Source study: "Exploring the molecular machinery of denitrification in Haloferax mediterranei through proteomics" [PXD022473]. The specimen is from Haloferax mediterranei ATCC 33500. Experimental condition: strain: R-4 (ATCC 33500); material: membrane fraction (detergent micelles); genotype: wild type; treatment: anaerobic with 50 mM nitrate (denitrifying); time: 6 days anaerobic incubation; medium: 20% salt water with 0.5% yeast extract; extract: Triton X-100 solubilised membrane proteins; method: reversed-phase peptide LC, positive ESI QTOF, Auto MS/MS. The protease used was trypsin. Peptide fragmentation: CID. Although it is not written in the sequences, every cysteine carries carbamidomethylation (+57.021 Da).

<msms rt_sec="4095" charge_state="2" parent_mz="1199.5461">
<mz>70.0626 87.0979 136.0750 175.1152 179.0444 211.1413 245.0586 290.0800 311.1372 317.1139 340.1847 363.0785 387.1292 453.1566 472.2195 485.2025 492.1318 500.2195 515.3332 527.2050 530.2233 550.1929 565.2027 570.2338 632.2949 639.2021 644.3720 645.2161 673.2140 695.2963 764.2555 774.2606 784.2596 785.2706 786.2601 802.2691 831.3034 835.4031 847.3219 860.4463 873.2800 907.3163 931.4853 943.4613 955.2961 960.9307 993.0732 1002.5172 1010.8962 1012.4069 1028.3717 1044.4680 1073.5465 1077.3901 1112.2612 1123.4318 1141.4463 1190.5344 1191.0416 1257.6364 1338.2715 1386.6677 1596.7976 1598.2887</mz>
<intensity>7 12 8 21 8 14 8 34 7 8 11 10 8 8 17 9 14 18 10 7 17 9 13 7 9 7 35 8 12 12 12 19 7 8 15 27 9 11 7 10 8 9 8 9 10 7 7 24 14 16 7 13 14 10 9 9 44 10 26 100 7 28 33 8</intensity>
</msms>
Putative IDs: {"YFSDCEPIEPSAAATDEQLVR": "very strong"}
Formula: C103H156N26O38S
Calculated monoisotopic mass: 2397.0795 Da
Precursor mass error: -0.8 ppm
Share of listed intensity explained: 56%
Residues the ladder does not order: Y1-F2, S3-D4, C5-E6, P7-I8, P10-S11, T15-D16, Q18-R21
Ion assignments:
y12: 1257.6364
b9: 1141.4463
y5: 644.3720
int. CE: 290.0800
y15: 1596.7976
y13: 1386.6677
b6: 802.2691
prec-NH3^2+: 1191.0416
y9: 1002.5172
b8: 1012.4069
int. PI: 211.1413
y10: 1073.5465
y19^2+: 1044.4680
int. EPI: 340.1847
prec-H2O^2+: 1190.5344
y4: 515.3332
y7: 860.4463
b9-H2O: 1123.4318
y17^2+: 943.4613
int. CEP: 387.1292
y8: 931.4853
immonium Y: 136.0750
immonium P: 70.0626
b2: 311.1372
b6-H2O: 784.2596